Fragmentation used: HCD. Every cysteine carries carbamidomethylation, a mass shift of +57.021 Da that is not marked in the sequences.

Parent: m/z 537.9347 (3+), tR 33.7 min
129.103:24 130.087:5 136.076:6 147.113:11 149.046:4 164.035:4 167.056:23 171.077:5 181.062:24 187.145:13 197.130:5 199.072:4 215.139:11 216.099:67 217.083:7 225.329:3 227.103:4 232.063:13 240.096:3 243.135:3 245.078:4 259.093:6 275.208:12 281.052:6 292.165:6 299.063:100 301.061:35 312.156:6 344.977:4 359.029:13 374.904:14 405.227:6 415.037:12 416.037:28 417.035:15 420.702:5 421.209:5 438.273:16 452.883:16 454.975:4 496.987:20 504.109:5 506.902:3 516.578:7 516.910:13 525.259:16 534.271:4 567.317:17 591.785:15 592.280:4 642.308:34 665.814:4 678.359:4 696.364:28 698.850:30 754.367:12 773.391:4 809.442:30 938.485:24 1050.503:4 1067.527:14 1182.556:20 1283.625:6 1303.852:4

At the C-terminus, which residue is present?
Lysine (K).

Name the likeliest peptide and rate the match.
SQLTDQ(+0.98)ELEEYKK
How sure: high, 99%

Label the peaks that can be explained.
129.103 → y1-18
130.087 → y1-17
136.076 → imm Y
147.113 → y1
187.145 → internal-LT-28
197.130 → internal-LT-18
199.072 → b2-17
215.139 → internal-LT
216.099 → b2
217.083 → internal-TD
243.135 → internal-EL
245.078 → internal-DQ(+0.98)
259.093 → internal-Q(+0.98)E
275.208 → y2
292.165 → internal-YK
312.156 → b3-17
405.227 → y6^2+
421.209 → internal-EYK
438.273 → y3
525.259 → y8-18^2+
534.271 → y8^2+
567.317 → y4
591.785 → y9^2+
642.308 → y10^2+
678.359 → y5-18
696.364 → y5
698.850 → y11^2+
754.367 → y12-17^2+
809.442 → y6
938.485 → y7
1050.503 → y8-17
1067.527 → y8
1182.556 → y9
1283.625 → y10

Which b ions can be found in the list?
b2.

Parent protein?
Beta-adducin (ADD2, P35612), residues 558 to 570.

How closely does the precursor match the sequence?
Using the theoretical m/z of 537.9298, one obtains an error of +9.1 ppm.